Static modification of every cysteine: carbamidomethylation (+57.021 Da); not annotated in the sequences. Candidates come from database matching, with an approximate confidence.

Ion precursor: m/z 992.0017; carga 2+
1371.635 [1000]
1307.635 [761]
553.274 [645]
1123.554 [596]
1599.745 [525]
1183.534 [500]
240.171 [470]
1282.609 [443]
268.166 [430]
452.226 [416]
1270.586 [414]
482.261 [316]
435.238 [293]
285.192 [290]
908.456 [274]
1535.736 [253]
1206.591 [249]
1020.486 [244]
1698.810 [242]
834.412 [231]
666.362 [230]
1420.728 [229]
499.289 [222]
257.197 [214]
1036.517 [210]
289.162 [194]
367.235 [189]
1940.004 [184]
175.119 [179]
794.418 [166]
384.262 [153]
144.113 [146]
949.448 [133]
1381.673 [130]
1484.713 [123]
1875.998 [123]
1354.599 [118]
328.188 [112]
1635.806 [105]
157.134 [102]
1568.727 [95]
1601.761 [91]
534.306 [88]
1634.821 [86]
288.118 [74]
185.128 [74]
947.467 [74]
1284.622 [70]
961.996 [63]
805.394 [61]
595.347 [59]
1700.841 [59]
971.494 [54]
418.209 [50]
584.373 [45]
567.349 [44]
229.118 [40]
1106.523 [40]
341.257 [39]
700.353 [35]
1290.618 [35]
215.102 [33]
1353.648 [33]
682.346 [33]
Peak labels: 175.119 (y1+), 289.162 (y2+), 452.226 (y3+), 553.274 (y4+), 666.362 (y5+), 794.418 (y6+), 908.456 (y7+), 1036.517 (y8+), 1123.554 (y9+), 1270.586 (y10+), 1371.635 (y11+), 1484.713 (y12+), 1599.745 (y13+), 1698.810 (y14+), 285.192 (b2+), 384.262 (b3+), 499.289 (b4+), 1106.523 (y9-NH3+), 1206.591 (y10-CH4SO+), 1307.635 (y11-CH4SO+), 1354.599 (y11-NH3+), 1420.728 (y12-CH4SO+), 1634.821 (y14-CH4SO+), 268.166 (b2-NH3+), 367.235 (b3-NH3+), 482.261 (b4-NH3+), 595.347 (b5-NH3+), 144.113 (a1+), 257.197 (a2+), 215.102 (int VD), 229.118 (int DI), 328.188 (int LVD)
ID: K(+43.01)LVDITM(+15.99)SQNQLTYNR
Estimated confidence: likely, 80%
Precursor neutral mass: 1981.989 Da

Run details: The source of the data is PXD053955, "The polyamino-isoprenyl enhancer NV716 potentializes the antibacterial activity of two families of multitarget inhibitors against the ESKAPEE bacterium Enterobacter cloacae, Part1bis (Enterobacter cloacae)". Organism(s): Enterobacter cloacae. Sample conditions: strain: ATCC 23355; material: cell lysate; extract: streptavidin enrichment of click-labelled proteins. Proteolysis was carried out with trypsin. Instrument = Q Exactive Plus. Where isotope peaks gave a fragment's charge, it was converted to its singly charged m/z.